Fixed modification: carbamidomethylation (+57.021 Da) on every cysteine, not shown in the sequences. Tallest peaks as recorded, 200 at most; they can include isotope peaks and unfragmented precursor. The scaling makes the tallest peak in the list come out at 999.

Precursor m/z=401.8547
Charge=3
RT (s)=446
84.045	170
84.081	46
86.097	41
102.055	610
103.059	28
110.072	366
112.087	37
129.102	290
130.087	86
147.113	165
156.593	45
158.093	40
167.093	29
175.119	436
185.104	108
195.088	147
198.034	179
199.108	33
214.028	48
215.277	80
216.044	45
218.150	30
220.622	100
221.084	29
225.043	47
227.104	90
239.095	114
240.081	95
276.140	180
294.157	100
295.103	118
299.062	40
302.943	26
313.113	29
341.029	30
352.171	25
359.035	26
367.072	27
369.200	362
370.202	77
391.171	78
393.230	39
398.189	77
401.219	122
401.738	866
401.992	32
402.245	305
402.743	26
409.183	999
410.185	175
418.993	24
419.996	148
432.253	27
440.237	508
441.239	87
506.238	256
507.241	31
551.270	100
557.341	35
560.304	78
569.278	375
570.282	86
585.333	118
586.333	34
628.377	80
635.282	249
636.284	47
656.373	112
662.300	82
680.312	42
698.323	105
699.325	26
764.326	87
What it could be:
  HGVDPEEAGHR (confidence 99%)
Molecular formula: C49H74N18O18 | Calculated mass: 1202.5428 Da | Bond coverage: 9 of 10 | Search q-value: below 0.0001 | From protein: Clp-family ATP-binding protease (FRAAL4431, Q0RHF5) | Location: 98-108 | Protein's organism: Frankia alni | Observed mass: 1202.542 Da | Stretches of unproven order: H1-G2
Peak assignments:
84.05	imm(E-H2O)
102.06	imm(E)
103.06	imm(E) isotope
110.07	imm(H)
112.09	imm(R-NH3)
156.59	y2^2
158.09	y1-NH3
167.09	a2
175.12	y1
185.10	y3^2
195.09	b2
199.11	int(PE-CO)
220.62	y4^2
227.10	int(PE)
276.14	y5-H2O^2
294.16	b3
352.17	y3-NH3
369.20	y3
370.20	y3 isotope
391.17	b4-H2O
398.19	y7^2
409.18	b4
410.19	b4 isotope
440.24	y4
441.24	y4 isotope
506.24	b5
507.24	b5 isotope
551.27	y5-H2O
569.28	y5
570.28	y5 isotope
635.28	b6
636.28	b6 isotope
680.31	y6-H2O
698.32	y6
699.33	y6 isotope
764.33	b7

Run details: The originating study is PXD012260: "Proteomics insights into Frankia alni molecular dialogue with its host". Organism of origin: Frankia alni ACN14a. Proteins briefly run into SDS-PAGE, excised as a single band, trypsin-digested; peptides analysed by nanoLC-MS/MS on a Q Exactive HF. Sample conditions: strain: ACN14a. Protein digestion was performed with trypsin.